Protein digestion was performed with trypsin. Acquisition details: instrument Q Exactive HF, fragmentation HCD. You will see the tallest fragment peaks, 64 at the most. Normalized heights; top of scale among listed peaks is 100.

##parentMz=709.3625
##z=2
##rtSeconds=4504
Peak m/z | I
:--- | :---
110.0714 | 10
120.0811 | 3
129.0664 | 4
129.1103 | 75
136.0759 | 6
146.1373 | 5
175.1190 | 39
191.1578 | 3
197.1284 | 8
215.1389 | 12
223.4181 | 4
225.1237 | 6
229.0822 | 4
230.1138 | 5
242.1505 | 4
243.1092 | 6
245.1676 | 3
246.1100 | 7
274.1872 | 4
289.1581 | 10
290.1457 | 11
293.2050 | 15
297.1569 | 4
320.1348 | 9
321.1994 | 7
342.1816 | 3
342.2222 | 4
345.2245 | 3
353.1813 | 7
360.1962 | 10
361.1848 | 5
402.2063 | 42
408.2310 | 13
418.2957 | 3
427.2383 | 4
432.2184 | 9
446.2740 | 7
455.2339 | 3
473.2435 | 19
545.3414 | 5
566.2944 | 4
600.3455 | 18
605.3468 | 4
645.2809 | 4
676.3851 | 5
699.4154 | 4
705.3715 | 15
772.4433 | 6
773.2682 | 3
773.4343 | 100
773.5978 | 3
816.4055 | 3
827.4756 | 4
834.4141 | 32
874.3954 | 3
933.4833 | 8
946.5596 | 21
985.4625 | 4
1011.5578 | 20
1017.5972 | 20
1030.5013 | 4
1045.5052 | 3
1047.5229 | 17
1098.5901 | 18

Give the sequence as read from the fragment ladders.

Precursor: m/z 709.3625; charge: 2+; neutral mass: 1416.710 Da.

Take water plus a proton (19.018) as the start and read the y series from the C-terminus:
y1 175.1190: +156.1012 = R
y2 274.1872: +99.0682 = V
y3 345.2245: +71.0373 = A
y4 446.2740: +101.0495 = T
y5 545.3414: +99.0674 = V
y6 705.3715: +160.0301 = C(+57.02)
y7 834.4141: +129.0426 = E
y8 933.4833: +99.0692 = V
y9 1047.5229: +114.0396 = N
Step from the last y ion to MH+: 370.19 = a gap (residues unknown)

Putting the steps together: [gap 370.19]NVEC(cam)VTAVR. This is not a full sequence.

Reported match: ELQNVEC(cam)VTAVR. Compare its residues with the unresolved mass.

370.19 = ELQ (calculated 370.185)
Calculated mass 1416.703 Da; observed 1416.710 Da.

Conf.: very strong
Assignments: 175.1190 y1, 215.1389 a2, 225.1237 b2-H2O, 274.1872 y2, 345.2245 y3, 353.1813 b3-H2O, 446.2740 y4, 545.3414 y5, 566.2944 b5-H2O, 705.3715 y6, 816.4055 y7-H2O, 834.4141 y7, 933.4833 y8, 1030.5013 y9-NH3, 1047.5229 y9